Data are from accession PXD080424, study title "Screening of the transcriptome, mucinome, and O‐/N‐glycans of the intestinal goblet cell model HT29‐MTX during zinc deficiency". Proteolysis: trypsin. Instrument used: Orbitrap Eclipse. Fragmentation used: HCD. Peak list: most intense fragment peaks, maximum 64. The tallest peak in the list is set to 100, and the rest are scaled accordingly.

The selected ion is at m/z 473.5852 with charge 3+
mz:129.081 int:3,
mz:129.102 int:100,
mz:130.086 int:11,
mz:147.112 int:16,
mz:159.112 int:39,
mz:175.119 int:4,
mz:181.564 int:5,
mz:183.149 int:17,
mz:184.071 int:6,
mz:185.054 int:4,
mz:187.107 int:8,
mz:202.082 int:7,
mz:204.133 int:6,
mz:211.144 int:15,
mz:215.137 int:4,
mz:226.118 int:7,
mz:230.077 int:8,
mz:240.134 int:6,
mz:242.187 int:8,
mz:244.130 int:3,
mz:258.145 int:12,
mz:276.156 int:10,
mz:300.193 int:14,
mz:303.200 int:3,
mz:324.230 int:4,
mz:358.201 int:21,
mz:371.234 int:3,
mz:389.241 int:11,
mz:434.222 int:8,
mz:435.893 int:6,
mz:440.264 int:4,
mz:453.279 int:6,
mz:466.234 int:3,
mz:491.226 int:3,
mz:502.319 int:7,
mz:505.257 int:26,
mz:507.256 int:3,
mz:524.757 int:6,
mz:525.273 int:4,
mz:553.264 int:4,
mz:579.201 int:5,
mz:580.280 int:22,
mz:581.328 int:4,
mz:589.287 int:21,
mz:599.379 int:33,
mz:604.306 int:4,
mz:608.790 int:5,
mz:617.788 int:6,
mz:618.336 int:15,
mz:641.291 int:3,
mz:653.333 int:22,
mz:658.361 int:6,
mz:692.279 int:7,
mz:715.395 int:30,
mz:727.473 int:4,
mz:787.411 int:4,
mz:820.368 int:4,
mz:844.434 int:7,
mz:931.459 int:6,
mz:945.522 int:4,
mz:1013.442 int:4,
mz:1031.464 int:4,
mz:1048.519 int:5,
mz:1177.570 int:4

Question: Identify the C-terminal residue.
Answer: Lysine, written K.

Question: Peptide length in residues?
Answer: The peptide is 12 residues long.

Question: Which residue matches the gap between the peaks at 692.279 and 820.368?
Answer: The residue matching the gap of 128.089 is lysine (K), residue mass 128.095.

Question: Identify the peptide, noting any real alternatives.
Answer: LKECCDKPLLEK
Estimated confidence: 99%
Alternatives: none

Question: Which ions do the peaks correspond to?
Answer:
147.112: y1
276.156: y2
389.241: y3
502.319: y4
599.379: y5
300.193: y5 2+
727.473: y6
945.522: y8
1048.519: y9
524.757: y9 2+
1177.570: y10
589.287: y10 2+
653.333: y11 2+
435.893: y11 3+
242.187: b2
371.234: b3
692.279: b6
820.368: b7
129.102: y1-H2O
130.086: y1-NH3
258.145: y2-H2O
580.280: y10-H2O 2+
324.230: int PLL